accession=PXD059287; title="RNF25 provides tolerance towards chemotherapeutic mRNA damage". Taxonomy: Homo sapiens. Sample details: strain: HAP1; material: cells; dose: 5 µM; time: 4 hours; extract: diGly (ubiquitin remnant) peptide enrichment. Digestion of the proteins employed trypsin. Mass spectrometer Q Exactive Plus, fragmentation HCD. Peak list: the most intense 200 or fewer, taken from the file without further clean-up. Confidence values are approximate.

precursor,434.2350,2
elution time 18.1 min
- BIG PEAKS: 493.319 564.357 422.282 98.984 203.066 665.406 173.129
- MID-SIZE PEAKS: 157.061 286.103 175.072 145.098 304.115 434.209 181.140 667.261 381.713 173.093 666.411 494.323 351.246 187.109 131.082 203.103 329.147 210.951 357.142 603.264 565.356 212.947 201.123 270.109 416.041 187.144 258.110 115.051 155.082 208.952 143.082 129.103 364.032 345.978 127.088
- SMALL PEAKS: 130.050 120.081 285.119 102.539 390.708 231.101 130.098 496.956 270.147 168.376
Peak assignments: 181.140 y1 | 351.246 y3 | 422.282 y4 | 493.319 y5 | 564.357 y6 | 665.406 y7 | 203.066 b2 | 304.115 b3 | 381.713 y8-18^2 | 286.103 b3-18 | 357.142 b4-18 | 175.072 a2 | 143.082 internal AA | 145.098 internal TA-28 | 155.082 internal TA-18 | 173.093 internal TA | 494.323 y5 isotope | 565.356 y6 isotope | 666.411 y7 isotope
Match: SDTAAAAVR[Label:13C(6)] [99%]
Monoisotopic mass: 866.4553 Da; Precursor error: +0.1 ppm; Matched intensity: 60%; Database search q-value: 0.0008; Protein: Ubiquitin-like modifier-activating enzyme 1 (UBA1, P22314); Protein's organism: Homo sapiens; Observed mass: 866.455 Da; Stretches of unproven order: S1-D2, A7-V8